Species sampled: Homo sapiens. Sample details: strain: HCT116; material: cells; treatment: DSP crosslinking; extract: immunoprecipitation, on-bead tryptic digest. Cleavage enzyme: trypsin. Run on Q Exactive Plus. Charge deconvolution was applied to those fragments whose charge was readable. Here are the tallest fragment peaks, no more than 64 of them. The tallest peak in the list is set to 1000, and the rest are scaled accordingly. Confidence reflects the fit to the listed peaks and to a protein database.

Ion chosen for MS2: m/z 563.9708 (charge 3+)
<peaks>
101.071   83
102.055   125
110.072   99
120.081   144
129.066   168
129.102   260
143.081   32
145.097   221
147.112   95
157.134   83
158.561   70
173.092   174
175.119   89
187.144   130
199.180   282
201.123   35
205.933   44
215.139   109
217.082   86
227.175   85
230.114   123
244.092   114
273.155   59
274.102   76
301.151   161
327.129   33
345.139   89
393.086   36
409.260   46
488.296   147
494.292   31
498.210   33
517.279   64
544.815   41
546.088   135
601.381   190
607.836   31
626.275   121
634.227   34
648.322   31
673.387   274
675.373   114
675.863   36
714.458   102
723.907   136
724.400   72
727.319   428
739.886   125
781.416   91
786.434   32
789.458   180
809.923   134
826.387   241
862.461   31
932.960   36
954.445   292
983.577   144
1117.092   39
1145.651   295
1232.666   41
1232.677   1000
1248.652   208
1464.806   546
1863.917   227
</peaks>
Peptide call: AGDTLSGTC(+57.02)LLIANKR, 0.99
Monoisotopic mass: 1688.8880 Da; Precursor mass error: +1.5 ppm; Share of listed intensity explained: 35%; Observed mass: 1688.891 Da
Peak identities: 175.119 (y(1)+) | 488.296 (y(4)+) | 601.381 (y(5)+) | 714.458 (y(6)+) | 494.292 (y(8)++) | 544.815 (y(9)++) | 1145.651 (y(10)+) | 1232.677 (y(11)+) | 673.387 (y(12)++) | 723.907 (y(13)++) | 781.416 (y(14)++) | 809.923 (y(15)++) | 129.066 (b(2)+) | 244.092 (b(3)+) | 345.139 (b(4)+) | 607.836 (y(11)-H2O++) | 327.129 (b(4)-H2O+) | 101.071 (a(2)+) | 274.102 (internal GDT)